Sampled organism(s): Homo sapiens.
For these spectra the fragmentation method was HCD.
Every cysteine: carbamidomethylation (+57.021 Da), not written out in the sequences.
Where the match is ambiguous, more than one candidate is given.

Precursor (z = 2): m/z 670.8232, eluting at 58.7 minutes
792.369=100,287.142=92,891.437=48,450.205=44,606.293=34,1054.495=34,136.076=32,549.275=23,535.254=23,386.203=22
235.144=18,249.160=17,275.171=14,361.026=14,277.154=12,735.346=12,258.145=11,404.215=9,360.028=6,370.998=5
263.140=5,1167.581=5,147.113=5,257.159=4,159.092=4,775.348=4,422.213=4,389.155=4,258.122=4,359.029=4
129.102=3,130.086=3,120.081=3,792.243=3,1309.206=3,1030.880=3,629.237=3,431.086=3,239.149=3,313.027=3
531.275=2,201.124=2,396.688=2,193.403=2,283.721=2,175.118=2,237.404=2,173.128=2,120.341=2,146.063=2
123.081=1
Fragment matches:
- y1-H2O, 129.102
- y1-NH3, 130.086
- Imm-Y, 136.076
- a1, 146.063
- y1, 147.113
- Imm-W, 159.092
- YV-CO internal, 235.144
- IY-CO internal, 249.160
- y2-H2O, 257.159
- WA internal, 258.122
- y2-NH3, 258.145
- YV internal, 263.140
- y2, 275.171
- IY internal, 277.154
- b2, 287.142
- y3-H2O, 386.203
- y6++, 396.688
- y3, 404.215
- a3, 422.213
- b3, 450.205
- y4, 535.254
- b4, 549.275
- y5, 606.293
- b5, 735.346
- y6-NH3, 775.348
- y6, 792.369
- y7, 891.437
- y8, 1054.495
- y9, 1167.581
Call: [Acetyl]-MIYVWAMEQK
Match probability: 99%
Mods: acetylation on the N-terminus
Elemental formula: C62H93N13O16S2
Error: +1.0 ppm
Share of listed intensity explained: 89%
Protein match: Probable tRNA methyltransferase 9B (TRMT9B, Q9P272)
Position in protein: 138-147
Observed mass: 1339.632 Da
Residues the ladder does not order: none